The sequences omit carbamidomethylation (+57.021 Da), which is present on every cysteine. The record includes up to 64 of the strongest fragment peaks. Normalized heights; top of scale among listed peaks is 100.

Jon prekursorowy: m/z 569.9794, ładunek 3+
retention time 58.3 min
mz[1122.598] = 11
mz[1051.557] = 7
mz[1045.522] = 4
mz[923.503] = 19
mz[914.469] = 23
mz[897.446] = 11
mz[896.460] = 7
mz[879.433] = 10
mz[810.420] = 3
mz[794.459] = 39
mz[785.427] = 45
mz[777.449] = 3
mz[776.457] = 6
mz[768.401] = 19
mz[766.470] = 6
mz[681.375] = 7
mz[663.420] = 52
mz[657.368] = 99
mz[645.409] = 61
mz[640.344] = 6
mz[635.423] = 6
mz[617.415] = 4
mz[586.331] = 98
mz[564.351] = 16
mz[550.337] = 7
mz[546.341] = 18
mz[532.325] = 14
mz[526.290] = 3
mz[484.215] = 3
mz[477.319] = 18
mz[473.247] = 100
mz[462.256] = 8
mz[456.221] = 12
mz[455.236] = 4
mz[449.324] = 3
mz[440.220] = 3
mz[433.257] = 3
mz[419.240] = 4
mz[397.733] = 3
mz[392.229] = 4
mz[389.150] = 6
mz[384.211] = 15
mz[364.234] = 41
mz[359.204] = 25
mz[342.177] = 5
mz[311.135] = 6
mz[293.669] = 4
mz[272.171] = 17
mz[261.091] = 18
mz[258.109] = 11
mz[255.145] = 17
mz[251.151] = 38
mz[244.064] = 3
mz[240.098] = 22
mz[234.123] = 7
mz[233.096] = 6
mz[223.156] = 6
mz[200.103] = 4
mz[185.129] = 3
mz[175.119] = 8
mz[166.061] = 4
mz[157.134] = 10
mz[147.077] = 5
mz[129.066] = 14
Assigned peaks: y1 +R at 175.119 | y2 +P at 272.171 | y3 +S at 359.204 | y4 +N at 473.247 | y5 +I at 586.331 | y5++ at 293.669 | y6 +A at 657.368 | y7 +Q at 785.427 | y8 +E at 914.469 | b2 +LH at 251.151 | b3 +I at 364.234 | b4 +L at 477.319 | b5 +S at 564.351 | b6 +V at 663.420 | b7 +M at 794.459 | b7++ at 397.733 | b8 +E at 923.503 | b8++ at 462.256 | b9 +Q at 1051.557 | b9++ at 526.290 | b10 +A at 1122.598 | y2-NH3 at 255.145 | y3-NH3 at 342.177 | y4-H2O at 455.236 | y4-NH3 at 456.221 | y6-NH3 at 640.344 | y7-NH3 at 768.401 | y7-H2O++ at 384.211 | y8-H2O at 896.460 | y8-NH3 at 897.446 | b5-H2O at 546.341 | b6-H2O at 645.409 | b7-H2O at 776.457 | a2 at 223.156 | a4 at 449.324 | a6 at 635.423 | a7 at 766.470 | internal AI-CO at 157.134 | internal AI at 185.129 | internal QA at 200.103 | internal ME-CO at 233.096 | internal EQ-H2O at 240.098 | internal EQ at 258.109 | internal ME at 261.091 | internal MEQ at 389.150 | b7-H2O isotope at 777.449
Leading candidate: LHILSVMEQAINSPR
Certainty: confident
Calculated mass: 1706.9138 Da | Mass error: +1.5 ppm | Share of listed intensity explained: 90% | Bond coverage: 13 of 14 | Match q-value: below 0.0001 | Source protein: Polyribonucleotide nucleotidyltransferase (pnp, Q7MYZ0) | Taxon: Photorhabdus laumondii | Observed mass: 1706.916 Da | Order not fixed by the main ion series: L1-H2

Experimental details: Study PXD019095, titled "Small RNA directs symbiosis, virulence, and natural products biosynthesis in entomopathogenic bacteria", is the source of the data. The sample under study is from Photorhabdus laumondii. Peptides were produced with trypsin as the protease. The spectra were recorded on Q Exactive.